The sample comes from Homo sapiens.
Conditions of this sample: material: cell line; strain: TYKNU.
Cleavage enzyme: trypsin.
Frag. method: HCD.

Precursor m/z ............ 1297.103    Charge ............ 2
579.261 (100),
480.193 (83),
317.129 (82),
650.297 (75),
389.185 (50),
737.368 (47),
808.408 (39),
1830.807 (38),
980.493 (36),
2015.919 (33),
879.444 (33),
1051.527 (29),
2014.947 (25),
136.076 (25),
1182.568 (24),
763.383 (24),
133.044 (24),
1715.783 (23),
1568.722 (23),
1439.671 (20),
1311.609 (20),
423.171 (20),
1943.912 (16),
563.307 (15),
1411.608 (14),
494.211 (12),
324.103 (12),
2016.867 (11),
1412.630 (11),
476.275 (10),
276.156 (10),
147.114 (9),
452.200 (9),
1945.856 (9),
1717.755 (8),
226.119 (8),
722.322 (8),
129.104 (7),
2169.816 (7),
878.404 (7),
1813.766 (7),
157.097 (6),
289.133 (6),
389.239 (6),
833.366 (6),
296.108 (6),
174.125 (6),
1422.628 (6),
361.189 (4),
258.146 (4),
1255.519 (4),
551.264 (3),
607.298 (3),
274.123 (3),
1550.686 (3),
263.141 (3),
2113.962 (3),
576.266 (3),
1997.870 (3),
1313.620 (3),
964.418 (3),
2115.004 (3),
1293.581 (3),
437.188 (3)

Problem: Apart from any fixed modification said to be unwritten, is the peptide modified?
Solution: Yes. Modification list: carbamylation on the N-terminus and carbamidomethylation on C2.

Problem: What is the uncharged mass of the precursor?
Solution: It comes to 2592.191 Da, via (m/z − 1.00728) × 2.

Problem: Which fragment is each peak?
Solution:
m/z 147.11: y1
m/z 276.16: y2
m/z 389.24: y3
m/z 476.28: y4
m/z 563.31: y5
m/z 737.37: y7
m/z 808.41: y8
m/z 879.44: y9
m/z 980.49: y10
m/z 1051.53: y11
m/z 1182.57: y12
m/z 1311.61: y13
m/z 1439.67: y14
m/z 1568.72: y15
m/z 1715.78: y16
m/z 1830.81: y17
m/z 1943.91: y18
m/z 2014.95: y19
m/z 157.10: b1
m/z 317.13: b2
m/z 480.19: b3
m/z 579.26: b4
m/z 650.30: b5
m/z 763.38: b6
m/z 878.40: b7
m/z 1411.61: b11
m/z 258.15: y2-18
m/z 1813.77: y17-17
m/z 129.10: a1
m/z 289.13: a2
m/z 452.20: a3
m/z 551.26: a4
m/z 263.14: YV internal
m/z 296.11: C(cam)Y-28 internal
m/z 324.10: C(cam)Y internal
m/z 423.17: C(cam)YV internal
m/z 494.21: C(cam)YVA internal
m/z 133.04: Imm-C(cam)
m/z 136.08: Imm-Y

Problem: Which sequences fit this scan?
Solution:
1. (carb)-LC(cam)YVALDFEQEMATAASSSSLEK [confident, 99%]